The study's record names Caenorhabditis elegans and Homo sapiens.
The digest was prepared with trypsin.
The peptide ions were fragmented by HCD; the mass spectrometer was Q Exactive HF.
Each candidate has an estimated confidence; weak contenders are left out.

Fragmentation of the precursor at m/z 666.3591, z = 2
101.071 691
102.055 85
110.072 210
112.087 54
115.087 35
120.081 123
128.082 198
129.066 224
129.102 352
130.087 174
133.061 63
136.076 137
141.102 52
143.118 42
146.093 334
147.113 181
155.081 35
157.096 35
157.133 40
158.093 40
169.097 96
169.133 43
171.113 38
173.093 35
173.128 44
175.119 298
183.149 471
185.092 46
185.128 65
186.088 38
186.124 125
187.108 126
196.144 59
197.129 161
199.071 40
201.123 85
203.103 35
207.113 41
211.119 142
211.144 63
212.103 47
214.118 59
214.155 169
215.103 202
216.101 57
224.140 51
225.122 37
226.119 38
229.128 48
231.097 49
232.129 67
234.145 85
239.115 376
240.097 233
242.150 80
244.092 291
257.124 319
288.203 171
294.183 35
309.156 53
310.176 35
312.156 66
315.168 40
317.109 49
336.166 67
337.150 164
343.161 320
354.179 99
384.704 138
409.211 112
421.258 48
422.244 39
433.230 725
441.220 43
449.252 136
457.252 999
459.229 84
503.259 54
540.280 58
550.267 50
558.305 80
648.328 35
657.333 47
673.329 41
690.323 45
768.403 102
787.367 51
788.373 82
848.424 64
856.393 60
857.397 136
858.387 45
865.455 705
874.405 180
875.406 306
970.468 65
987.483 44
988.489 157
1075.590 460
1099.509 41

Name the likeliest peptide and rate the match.
QQPIPPVDPNAR
Confidence in the match: 99%

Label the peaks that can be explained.
- 101.07: a1
- 112.09: R-NH3 immonium
- 158.09: y1-NH3
- 169.13: PV-CO internal
- 175.12: y1
- 183.15: PI-CO internal
- 186.09: NA internal
- 187.11: VD-CO internal
- 197.13: PV internal
- 211.14: PI internal
- 212.10: PN internal
- 215.10: VD internal
- 226.12: QP internal
- 229.13: a2
- 239.12: b2-H2O
- 240.10: b2-NH3
- 257.12: b2
- 294.18: PPV internal
- 312.16: PVD internal
- 336.17: b3-H2O
- 337.15: b3-NH3
- 354.18: b3
- 384.70: y7 2+
- 409.21: PPVD internal
- 433.23: y8 2+
- 449.25: b4-H2O
- 457.25: y4
- 768.40: y7
- 848.42: y8-NH3
- 865.46: y8
- 1075.59: y10